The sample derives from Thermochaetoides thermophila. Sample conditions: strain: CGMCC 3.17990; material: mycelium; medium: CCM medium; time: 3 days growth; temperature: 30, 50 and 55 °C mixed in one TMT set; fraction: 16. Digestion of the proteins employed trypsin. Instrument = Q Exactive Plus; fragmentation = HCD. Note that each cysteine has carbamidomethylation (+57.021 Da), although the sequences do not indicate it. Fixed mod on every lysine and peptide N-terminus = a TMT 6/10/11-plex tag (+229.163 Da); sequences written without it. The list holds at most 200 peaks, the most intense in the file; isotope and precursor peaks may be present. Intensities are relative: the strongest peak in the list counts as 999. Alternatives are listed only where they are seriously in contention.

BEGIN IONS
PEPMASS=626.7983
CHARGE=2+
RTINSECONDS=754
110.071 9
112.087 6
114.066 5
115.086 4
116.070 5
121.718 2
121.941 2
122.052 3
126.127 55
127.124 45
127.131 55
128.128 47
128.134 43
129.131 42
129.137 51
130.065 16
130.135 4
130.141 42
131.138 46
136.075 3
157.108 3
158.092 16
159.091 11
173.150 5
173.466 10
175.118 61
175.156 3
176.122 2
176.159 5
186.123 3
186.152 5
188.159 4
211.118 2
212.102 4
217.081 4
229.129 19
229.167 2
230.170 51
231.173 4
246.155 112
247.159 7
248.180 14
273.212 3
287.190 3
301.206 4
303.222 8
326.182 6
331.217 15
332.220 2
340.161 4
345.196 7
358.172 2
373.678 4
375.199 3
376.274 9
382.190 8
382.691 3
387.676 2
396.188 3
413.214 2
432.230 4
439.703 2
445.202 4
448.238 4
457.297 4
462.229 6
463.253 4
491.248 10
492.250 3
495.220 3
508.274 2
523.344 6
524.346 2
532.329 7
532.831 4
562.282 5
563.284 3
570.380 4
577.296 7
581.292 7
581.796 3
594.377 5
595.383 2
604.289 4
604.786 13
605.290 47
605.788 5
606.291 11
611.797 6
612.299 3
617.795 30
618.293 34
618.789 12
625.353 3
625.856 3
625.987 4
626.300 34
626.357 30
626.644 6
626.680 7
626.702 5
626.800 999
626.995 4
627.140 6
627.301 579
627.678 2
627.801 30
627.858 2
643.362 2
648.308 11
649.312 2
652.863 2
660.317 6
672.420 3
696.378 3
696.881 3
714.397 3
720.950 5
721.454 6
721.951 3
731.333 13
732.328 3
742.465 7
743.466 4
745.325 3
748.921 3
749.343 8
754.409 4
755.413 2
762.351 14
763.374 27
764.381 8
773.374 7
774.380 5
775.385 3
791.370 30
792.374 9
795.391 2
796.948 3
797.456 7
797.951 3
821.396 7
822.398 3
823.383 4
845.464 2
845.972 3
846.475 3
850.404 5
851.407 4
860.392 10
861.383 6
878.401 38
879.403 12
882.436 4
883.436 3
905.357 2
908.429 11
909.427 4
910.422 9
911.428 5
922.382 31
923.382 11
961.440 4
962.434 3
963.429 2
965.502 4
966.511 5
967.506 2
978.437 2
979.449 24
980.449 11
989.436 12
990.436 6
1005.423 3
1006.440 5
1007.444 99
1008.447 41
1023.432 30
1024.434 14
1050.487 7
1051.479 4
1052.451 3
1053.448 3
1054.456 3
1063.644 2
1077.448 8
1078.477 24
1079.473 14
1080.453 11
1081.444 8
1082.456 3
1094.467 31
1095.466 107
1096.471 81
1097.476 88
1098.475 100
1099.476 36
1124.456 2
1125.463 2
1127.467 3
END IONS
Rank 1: TCNWSEAR, probability 99%
Chemical formula: C49[13C]4H82N15[15N]O17S
Theoretical neutral mass: 1251.5869 Da
Cleavages seen: 7 of 7
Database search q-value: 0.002
Source protein: Elongation factor 1-alpha (CTHT_0012210, G0S136)
Location: 158-165
Taxon: Chaetomium thermophilum
Precursor neutral mass: 1251.582 Da
Order not fixed by the main ion series: none
Fragment annotation:
ion	m/z
y1 +R	175.118
y2 +A	246.155
y3 +E	375.199
y4 +S	462.229
y5 +W	648.308
y6 +N	762.351
y7 +C	922.382
b1 +T	331.217
b2 +C	491.248
b3 +N	605.290
b4 +W	791.370
b5 +S	878.401
b6 +E	1007.444
b7 +A	1078.477
y1-H2O	157.108
y1-NH3	158.092
y2-NH3	229.129
y3-NH3	358.172
y4-NH3	445.202
y6-NH3	745.325
y7-NH3	905.357
b5-H2O	860.392
b5-NH3	861.383
b6-H2O	989.436
a1	303.222
a2	463.253
a3	577.296
a4	763.374
a5	850.404
a6	979.449
a7	1050.487
precursor-H2O++	617.795
precursor++	626.800
int SE	217.081
immonium R-NH3	112.087
immonium W	159.091
intact tag	230.170
reporter	126.127
reporter	127.124
reporter	127.131
reporter	128.128
reporter	128.134
reporter	129.131
reporter	129.137
reporter	130.135
reporter	130.141
reporter	131.138
y1 isotope	176.122
intact tag isotope	231.173
y2 isotope	247.159
b1 isotope	332.220
b2 isotope	492.250
b3 isotope	606.291
precursor-H2O++ isotope	618.293
precursor-H2O++ 2nd isotope	618.789
precursor++ isotope	627.301
precursor++ 2nd isotope	627.801
y5 isotope	649.312
a4 isotope	764.381
b4 isotope	792.374
a5 isotope	851.407
b5 isotope	879.403
y7 isotope	923.382
a6 isotope	980.449
b6-H2O isotope	990.436
b6 isotope	1008.447
b7 isotope	1079.473